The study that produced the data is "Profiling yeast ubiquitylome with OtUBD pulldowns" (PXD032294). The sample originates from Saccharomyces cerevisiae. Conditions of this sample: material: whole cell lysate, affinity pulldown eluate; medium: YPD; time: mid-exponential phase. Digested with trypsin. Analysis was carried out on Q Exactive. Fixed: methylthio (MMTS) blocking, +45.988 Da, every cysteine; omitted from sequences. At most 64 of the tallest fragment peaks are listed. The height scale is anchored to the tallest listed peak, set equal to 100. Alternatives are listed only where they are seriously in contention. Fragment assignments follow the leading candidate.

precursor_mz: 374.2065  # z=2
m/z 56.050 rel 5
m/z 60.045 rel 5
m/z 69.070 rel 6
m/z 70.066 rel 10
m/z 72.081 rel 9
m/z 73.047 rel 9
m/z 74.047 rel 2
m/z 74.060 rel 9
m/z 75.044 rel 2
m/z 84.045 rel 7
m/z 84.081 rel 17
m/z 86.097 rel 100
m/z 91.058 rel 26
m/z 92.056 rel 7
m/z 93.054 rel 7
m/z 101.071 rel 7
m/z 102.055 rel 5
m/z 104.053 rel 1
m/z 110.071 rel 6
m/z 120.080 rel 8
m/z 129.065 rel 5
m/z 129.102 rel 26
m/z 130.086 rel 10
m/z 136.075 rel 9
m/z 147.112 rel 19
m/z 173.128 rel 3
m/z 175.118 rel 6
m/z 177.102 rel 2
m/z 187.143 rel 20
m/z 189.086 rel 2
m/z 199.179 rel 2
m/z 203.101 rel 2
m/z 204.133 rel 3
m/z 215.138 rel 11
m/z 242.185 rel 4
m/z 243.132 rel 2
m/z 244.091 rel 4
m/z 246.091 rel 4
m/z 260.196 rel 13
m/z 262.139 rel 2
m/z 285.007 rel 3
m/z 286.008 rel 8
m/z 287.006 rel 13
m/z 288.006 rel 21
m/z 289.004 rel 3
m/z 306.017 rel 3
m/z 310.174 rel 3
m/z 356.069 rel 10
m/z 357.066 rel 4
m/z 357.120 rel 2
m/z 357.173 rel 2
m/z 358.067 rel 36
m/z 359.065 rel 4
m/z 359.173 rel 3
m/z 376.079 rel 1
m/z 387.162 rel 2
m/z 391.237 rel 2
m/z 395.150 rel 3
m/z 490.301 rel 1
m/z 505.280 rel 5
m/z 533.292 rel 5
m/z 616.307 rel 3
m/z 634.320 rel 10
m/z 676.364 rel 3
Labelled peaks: y1 +K at 147.112, y2 +L at 260.196, y4 +MV at 490.301, y5++ +E at 310.174, y6 +G at 676.364, b2 +AG at 129.065, y1-H2O at 129.102, y1-NH3 at 130.086, y2-H2O at 242.185, a2 at 101.071, imm(V) at 72.081, imm(E-H2O) at 84.045, imm(K-NH3) at 84.081, imm(L/I) at 86.097, imm(E) at 102.055, imm(M) at 104.053
First choice: AGEMVLK
Estimated confidence: almost certain
Other possibilities: none
Mods: none | Elemental formula: C32H58N8O10S | Mass error: -1.6 ppm | Intensity explained: 42% | Source protein: Protein SCP160 (SCP160, P06105) | Residues: 1212-1218 | Species: Saccharomyces cerevisiae | Precursor neutral mass: 746.398 Da